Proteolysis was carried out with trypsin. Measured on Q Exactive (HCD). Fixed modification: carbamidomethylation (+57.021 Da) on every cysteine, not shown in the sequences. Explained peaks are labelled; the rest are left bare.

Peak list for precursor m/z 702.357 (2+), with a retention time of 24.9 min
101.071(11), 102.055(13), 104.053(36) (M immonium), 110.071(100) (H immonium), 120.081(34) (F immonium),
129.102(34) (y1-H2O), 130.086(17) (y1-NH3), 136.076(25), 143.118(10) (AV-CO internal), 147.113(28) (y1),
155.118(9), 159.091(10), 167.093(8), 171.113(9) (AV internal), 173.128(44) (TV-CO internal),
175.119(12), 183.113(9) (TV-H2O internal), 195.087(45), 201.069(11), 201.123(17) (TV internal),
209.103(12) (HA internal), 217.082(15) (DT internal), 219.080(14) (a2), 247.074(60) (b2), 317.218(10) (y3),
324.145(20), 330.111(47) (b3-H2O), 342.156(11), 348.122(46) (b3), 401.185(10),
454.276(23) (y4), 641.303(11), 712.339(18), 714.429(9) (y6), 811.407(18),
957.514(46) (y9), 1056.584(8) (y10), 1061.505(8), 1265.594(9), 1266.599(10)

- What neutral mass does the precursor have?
  Neutral mass = 2 × (m/z − 1.00728) = 1402.699 Da.

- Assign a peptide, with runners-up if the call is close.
  MDTVGADFLHAVK (confidence 99%)

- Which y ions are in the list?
  y1, y3, y4, y6, y9 and y10.

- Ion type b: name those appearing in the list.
  b2 and b3.

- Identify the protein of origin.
  Elongation factor G (fusA, H1D2G3, Dialister succinatiphilus), residues 137 to 149 (not unique: other genes encoding it, 1).